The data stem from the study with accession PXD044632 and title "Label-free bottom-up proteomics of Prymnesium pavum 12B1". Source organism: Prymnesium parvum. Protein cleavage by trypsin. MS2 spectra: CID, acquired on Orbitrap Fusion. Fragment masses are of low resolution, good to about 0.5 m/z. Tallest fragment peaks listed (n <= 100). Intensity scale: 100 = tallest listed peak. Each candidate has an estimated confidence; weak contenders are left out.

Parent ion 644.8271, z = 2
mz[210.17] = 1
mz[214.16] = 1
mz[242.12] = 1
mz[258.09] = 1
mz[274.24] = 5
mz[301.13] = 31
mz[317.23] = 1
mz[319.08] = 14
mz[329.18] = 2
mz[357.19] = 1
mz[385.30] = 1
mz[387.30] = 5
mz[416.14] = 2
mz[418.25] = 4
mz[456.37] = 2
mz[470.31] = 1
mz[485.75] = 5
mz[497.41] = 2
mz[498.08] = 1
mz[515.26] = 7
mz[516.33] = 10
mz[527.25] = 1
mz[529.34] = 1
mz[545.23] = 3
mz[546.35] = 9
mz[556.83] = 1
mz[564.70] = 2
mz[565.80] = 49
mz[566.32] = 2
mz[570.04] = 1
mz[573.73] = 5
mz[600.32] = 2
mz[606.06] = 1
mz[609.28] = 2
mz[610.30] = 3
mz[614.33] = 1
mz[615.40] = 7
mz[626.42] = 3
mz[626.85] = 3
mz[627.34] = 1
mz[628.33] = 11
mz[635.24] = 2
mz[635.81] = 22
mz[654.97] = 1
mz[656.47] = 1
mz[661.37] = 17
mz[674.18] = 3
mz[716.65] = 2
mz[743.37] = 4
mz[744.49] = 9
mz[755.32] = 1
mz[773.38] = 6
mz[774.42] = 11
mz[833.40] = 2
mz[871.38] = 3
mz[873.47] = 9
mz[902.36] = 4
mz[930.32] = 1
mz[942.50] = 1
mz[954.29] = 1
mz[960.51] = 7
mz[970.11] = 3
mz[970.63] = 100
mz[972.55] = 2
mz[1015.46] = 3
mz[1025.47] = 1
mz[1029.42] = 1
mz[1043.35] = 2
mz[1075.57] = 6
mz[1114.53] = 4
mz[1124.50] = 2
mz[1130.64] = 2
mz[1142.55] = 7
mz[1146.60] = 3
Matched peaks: y10 at 970.63, y11^2 at 565.80, b3-18 at 301.13, p-18^2 at 635.81, y7 at 661.37, b3 at 319.08, b6 at 628.33, y8 at 774.42, y9 at 873.47, y6 at 546.35, b5 at 515.26, b12 at 1142.55, y10^2 at 485.75, b7 at 743.37, y4 at 418.25, a12 at 1114.53, b6-18 at 610.30, b9 at 871.38, a11 at 1015.46, y12^2 at 609.28, b4 at 416.14, b12-18 at 1124.50
Interpretation: ASC[Carbamidomethyl]PVIDGATAVK
Confidence: 0.99
Other possibilities: none close
Mods: carbamidomethylation on C3 | Monoisotopic mass: 1287.6493 Da | Share of listed intensity explained: 70% | Bond coverage: 9 of 12 | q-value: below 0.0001 | Source protein: Aconitate hydratase B (AB1Y20_016560, A0AB34IB11) | Protein positions: 108-120 | Taxon: Prymnesium parvum | Order not shown by the fragments: G8-A9, T10-V12